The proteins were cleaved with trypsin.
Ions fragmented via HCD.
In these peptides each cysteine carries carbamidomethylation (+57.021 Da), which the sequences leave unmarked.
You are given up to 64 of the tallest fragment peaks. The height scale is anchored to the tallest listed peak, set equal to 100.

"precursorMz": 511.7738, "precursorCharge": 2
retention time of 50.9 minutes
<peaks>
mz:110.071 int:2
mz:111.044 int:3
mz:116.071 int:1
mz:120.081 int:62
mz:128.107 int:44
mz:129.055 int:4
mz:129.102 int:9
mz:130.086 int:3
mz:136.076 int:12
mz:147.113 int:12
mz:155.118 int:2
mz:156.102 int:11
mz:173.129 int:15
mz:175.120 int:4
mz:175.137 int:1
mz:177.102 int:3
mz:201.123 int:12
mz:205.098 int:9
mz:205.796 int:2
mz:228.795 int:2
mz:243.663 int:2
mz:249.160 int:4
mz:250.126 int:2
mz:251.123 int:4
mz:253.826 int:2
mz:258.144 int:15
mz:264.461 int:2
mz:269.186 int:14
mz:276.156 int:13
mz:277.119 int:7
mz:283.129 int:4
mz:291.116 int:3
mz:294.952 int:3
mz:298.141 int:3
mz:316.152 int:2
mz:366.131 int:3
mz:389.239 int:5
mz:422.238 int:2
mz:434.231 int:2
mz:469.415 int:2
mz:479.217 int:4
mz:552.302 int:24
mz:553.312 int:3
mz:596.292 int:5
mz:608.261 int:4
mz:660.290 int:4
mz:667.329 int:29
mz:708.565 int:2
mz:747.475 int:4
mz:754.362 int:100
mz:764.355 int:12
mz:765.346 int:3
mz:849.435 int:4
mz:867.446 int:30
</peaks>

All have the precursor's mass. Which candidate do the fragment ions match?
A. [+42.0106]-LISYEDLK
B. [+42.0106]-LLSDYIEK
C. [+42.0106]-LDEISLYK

Candidate B. The b and y ion matches total 7 for A, 10 for B and 4 for C.

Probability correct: 99%
Marked peaks: 147.113 -> y1 | 276.156 -> y2 | 389.239 -> y3 | 552.302 -> y4 | 667.329 -> y5 | 754.362 -> y6 | 867.446 -> y7 | 434.231 -> y7 2+ | 156.102 -> b1 | 269.186 -> b2 | 129.102 -> y1-H2O | 130.086 -> y1-NH3 | 258.144 -> y2-H2O | 849.435 -> y7-H2O | 128.107 -> a1 | 173.129 -> int. LS-CO | 201.123 -> int. LS | 298.141 -> int. LSD-H2O | 316.152 -> int. LSD | 366.131 -> int. SDY | 479.217 -> int. LSDY | 136.076 -> imm(Y)